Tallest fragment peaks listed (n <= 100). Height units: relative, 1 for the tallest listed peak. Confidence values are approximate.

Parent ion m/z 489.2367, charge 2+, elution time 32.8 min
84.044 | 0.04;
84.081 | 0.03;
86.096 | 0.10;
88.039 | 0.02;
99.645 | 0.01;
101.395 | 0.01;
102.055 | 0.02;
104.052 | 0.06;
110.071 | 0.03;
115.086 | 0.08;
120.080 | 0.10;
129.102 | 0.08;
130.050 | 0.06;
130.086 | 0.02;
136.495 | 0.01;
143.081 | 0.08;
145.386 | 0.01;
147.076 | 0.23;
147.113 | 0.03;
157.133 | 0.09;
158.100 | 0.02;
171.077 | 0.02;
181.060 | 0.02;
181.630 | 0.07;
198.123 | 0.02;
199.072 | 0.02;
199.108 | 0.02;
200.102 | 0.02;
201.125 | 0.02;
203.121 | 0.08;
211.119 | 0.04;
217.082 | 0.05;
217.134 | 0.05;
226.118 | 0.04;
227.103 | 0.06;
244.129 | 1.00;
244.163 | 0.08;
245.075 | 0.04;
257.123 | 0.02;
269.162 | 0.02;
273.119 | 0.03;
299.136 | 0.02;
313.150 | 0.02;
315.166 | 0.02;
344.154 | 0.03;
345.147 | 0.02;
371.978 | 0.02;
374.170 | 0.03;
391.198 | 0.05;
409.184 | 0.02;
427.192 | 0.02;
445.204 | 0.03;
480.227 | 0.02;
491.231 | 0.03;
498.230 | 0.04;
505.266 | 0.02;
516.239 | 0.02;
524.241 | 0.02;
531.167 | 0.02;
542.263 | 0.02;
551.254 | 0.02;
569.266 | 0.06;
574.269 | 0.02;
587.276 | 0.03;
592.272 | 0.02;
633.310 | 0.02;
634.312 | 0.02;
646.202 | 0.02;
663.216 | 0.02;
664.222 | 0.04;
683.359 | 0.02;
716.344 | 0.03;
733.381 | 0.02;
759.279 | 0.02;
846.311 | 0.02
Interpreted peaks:
147.076 y1+
391.198 y3+
143.081 b2+
244.129 b3+
516.239 b6+
587.276 b7+
130.050 y1-NH3+
227.103 y2-NH3+
374.170 y3-NH3+
445.204 y4-NH3+
226.118 b3-H2O+
313.150 b4-H2O+
498.230 b6-H2O+
569.266 b7-H2O+
115.086 a2+
480.227 precursor-H2O++
200.102 QA internal
257.123 GQA internal
273.119 SGQ internal
344.154 SGQA internal
84.044 Imm-Q-NH3
120.080 Imm-F
What it could be:
#1 AATSGQAFPQ, near certain, 98%
Error: -2.6 ppm | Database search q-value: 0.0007 | Precursor neutral mass: 976.459 Da | Residues whose order the peaks leave open: S4-Q6, F8-P9

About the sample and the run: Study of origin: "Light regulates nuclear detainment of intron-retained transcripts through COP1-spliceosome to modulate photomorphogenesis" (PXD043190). Organism(s): Arabidopsis thaliana. Sample conditions: genotype: DCS2 overexpression (YFP tag); treatment: immunoprecipitation bait DCS2 (YFP tag). Protease for the digest: trypsin. How were the spectra acquired? On Orbitrap Fusion, using HCD.